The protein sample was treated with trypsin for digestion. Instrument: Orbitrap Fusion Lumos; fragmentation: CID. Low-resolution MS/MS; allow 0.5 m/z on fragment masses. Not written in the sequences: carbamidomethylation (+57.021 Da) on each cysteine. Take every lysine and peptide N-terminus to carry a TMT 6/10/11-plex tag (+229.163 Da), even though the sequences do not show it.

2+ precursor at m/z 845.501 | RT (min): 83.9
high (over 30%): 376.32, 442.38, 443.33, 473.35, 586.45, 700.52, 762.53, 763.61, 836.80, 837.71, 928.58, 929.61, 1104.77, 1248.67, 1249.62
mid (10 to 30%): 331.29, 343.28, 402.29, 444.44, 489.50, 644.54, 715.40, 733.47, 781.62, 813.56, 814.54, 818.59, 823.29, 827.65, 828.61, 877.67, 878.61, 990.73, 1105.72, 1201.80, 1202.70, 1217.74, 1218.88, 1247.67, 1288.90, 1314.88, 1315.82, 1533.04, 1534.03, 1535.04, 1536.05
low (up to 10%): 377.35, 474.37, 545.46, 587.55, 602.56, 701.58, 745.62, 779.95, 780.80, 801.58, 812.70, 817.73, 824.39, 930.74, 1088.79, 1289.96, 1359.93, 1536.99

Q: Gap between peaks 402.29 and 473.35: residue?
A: The observed gap, 71.06, agrees with the residue mass of alanine (A), 71.04.

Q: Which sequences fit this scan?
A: TAALNLDCLIK
Estimated confidence: almost certain, 99%

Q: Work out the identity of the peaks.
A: {"376.32": "y1", "489.50": "y2", "602.56": "y3", "762.53": "y4", "877.67": "y5", "990.73": "y6", "1104.77": "y7", "1217.74": "y8", "1288.90": "y9", "1359.93": "y10", "331.29": "b1", "402.29": "b2", "473.35": "b3", "586.45": "b4", "700.52": "b5", "813.56": "b6", "928.58": "b7", "1201.80": "b9", "1314.88": "b10", "836.80": "p-18(2+)", "377.35": "y1 13C", "474.37": "b3 13C", "587.55": "b4 13C", "701.58": "b5 13C", "763.61": "y4 13C", "878.61": "y5 13C", "929.61": "b7 13C", "1105.72": "y7 13C", "1202.70": "b9 13C", "1218.88": "y8 13C", "1289.96": "y9 13C", "1315.82": "b10 13C"}